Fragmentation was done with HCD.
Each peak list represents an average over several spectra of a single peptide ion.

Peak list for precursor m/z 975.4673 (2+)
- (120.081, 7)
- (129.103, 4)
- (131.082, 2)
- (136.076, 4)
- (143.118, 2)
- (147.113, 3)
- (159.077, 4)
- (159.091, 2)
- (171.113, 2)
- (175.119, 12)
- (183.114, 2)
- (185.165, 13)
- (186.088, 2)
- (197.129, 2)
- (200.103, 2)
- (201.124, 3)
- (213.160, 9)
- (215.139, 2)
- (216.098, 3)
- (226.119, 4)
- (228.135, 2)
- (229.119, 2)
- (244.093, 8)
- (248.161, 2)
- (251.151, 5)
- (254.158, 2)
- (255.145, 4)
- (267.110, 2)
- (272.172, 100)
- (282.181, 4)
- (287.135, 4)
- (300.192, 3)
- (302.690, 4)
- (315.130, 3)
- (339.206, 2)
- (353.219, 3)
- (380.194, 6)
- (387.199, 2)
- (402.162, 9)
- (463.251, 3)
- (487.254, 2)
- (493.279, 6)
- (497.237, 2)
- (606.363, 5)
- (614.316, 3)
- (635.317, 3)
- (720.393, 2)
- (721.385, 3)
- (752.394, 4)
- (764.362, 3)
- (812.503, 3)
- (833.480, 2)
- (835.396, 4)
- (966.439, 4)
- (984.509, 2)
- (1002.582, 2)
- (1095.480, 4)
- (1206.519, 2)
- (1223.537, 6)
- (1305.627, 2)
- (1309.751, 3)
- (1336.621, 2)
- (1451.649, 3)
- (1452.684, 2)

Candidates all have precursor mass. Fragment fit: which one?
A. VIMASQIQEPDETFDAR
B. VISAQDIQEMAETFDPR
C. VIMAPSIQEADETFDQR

Answer: B (VISAQDIQEMAETFDPR).

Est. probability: 0.99
Assigned peaks:
272.172: y2
185.165: a2
175.119: y1
213.160: b2
402.162: internal SAQD
244.093: internal QD
120.081: imm F
1223.537: y10
282.181: b3-H2O
966.439: y8
255.145: y2-NH3
1095.480: y9
835.396: y7
159.077: internal SA
287.135: internal SAQ
614.316: b6
300.192: b3
315.130: internal AQD
1451.649: y12
201.124: internal IS
635.317: y5
353.219: b4-H2O
216.098: internal QD-CO
764.362: y6
1336.621: y11
254.158: y2-H2O
984.509: b9
1206.519: y10-NH3
387.199: y3
131.082: internal SA-CO
229.119: internal DI
200.103: internal AQ
183.114: internal IS-H2O